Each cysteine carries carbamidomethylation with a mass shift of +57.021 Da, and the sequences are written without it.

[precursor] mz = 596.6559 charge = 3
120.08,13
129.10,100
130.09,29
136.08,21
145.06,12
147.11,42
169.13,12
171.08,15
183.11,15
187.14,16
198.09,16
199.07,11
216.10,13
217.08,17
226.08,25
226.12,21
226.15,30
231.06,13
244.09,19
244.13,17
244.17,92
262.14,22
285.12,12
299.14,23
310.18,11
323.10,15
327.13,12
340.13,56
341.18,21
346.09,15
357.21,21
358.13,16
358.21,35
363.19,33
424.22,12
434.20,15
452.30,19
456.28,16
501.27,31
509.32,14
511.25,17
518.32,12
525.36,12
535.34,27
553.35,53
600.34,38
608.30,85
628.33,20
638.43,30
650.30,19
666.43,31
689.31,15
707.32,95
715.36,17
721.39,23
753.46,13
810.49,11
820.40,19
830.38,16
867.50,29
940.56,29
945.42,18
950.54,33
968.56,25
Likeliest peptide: RPVVTISGGTIGGTETDK
Conf.: secure
Modifications: none | Precursor mass error: +1.9 ppm | Cleavages seen: 12 of 17 | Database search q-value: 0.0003 | Species: Treponema denticola | Order taken from the database: R1-V4, G13-E15
Ions assigned:
- 129.10: y1-H2O
- 130.09: y1-NH3
- 147.11: y1
- 198.09: int GGT-H2O
- 216.10: int GGT
- 244.13: y2-H2O
- 262.14: y2
- 363.19: y3
- 452.30: b4
- 525.36: a5
- 535.34: b5-H2O
- 553.35: b5
- 638.43: a6
- 650.30: y6
- 666.43: b6
- 689.31: y7-H2O
- 707.32: y7
- 753.46: b7
- 810.49: b8
- 820.40: y8
- 867.50: b9
- 940.56: a10
- 950.54: b10-H2O
- 968.56: b10

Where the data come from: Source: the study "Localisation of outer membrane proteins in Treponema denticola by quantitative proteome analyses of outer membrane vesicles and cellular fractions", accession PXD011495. Sample from Treponema denticola ATCC 35405. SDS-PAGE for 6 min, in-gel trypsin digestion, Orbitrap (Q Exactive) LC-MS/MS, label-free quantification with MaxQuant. Recorded for this sample: strain: ATCC 35405. The protein sample was treated with trypsin for digestion. Instrument: Q Exactive; fragmentation: HCD.